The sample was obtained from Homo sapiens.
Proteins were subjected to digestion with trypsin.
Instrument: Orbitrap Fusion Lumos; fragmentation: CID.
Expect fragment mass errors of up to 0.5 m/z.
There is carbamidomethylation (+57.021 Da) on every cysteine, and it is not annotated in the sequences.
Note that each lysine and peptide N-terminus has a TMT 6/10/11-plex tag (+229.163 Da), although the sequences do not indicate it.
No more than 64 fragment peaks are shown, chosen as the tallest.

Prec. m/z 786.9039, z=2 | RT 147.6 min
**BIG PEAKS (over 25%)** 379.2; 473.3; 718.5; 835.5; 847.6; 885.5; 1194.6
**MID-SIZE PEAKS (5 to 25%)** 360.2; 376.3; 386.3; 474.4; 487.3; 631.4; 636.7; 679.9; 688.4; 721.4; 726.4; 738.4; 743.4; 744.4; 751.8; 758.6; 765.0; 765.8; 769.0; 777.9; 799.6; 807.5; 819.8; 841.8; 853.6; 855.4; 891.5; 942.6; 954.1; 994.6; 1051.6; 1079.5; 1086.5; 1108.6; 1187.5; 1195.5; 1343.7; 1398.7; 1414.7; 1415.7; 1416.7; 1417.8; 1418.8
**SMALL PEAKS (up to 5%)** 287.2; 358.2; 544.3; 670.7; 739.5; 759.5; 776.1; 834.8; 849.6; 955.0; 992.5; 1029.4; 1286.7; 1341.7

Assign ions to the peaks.
y3 379.2
y6 738.4
y7 885.5
y8 942.6
y9 1029.4
y10 1086.5
y11 1187.5
y12 1286.7
b1 287.2
b2 386.3
b3 487.3
b4 544.3
b5 631.4
b6 688.4
b7 835.5
b9 1079.5
b10 1194.6
b11 1341.7
b12 1398.7
y6-NH3 721.4
a2 358.2
a7 807.5
a9 1051.6
parent-H2O++ 777.9
y6 13C 739.5
b10 13C 1195.5

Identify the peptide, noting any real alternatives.
GVTGSGFPFDFGR
Assignment confidence: very high

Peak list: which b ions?
b1, b2, b3, b4, b5, b6, b7, b9, b10, b11 and b12.

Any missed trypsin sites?
Count: 0.

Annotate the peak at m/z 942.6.
m/z 942.6 is identified as y8, representing the last 8 residues (GFPFDFGR), charge 1+.

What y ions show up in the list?
y3, y6, y7, y8, y9, y10, y11 and y12.